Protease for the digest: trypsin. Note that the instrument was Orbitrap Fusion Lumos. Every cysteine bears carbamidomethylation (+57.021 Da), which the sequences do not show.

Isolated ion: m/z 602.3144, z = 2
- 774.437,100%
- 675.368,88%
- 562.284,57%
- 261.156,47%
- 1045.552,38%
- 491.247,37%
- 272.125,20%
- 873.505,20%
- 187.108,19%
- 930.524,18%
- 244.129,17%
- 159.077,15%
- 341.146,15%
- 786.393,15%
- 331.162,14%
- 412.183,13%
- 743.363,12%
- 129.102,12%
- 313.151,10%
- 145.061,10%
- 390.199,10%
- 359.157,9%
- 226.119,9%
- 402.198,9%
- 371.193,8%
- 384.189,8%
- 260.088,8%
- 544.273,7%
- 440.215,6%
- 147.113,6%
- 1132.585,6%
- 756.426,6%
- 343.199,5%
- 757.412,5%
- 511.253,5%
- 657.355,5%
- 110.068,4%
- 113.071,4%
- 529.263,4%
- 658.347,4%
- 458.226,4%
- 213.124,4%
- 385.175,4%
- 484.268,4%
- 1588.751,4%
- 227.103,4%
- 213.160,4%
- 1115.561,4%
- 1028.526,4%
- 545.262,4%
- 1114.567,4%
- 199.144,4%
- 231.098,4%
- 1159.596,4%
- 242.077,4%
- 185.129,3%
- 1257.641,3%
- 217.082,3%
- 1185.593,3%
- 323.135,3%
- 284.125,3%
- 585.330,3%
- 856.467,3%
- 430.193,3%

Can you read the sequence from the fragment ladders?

With m/z 602.3144 and charge 2+, the precursor has a neutral mass of 1202.614 Da.

y series (read from the C-terminus; start 19.018, water plus a proton):
y1 147.113: +128.095 = K
y2 261.156: +114.043 = N
y3 390.199: +129.043 = E
y4 491.247: +101.048 = T
y5 562.284: +71.037 = A
y6 675.368: +113.084 = L/I
y7 774.437: +99.069 = V
y8 873.505: +99.068 = V
y9 930.524: +57.019 = G
y10 1045.552: +115.028 = possibly D
y11 1132.585: +87.033 = S
Difference between MH+ and the last y ion: 71.04 = A

b ions, from the N-terminus, starting at a proton (1.007):
b2 159.077: +158.070 = a gap, perhaps A + S, or G + T
b ion 430.193: +271.116 = a gap, perhaps D + R
b ion 529.263: +99.070 = V

The steps fix AS[gap 115.028]GVVLATENK, where a mass stands for residues that they leave open. I and L are not distinguished.

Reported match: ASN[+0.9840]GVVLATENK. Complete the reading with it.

Gap 115.028 -> N[+0.9840] (115.027)
Peptide mass: 1202.614 Da (calculated).

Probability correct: 99%
Peaks accounted for: y1-H2O 129.102, y1 147.113, b2 159.077, internal-LA 185.129, internal-VV 199.144, internal-VL 213.160, internal-TE 231.098, internal-SN[+0.9840]G-H2O 242.077, y2-NH3 244.129, internal-SN[+0.9840]G 260.088, y2 261.156, internal-N[+0.9840]GV 272.125, internal-SN[+0.9840]GV 359.157, internal-N[+0.9840]GVV 371.193, y3 390.199, a5 402.198, b5-H2O 412.183, b5 430.193, y4 491.247, b6-H2O 511.253, b6 529.263, y5-H2O 544.273, y5-NH3 545.262, y5 562.284, y6-H2O 657.355, y6-NH3 658.347, y6 675.368, y7-H2O 756.426, y7-NH3 757.412, y7 774.437, y8 873.505, y9 930.524, y10-NH3 1028.526, y10 1045.552, y11-H2O 1114.567, y11-NH3 1115.561, y11 1132.585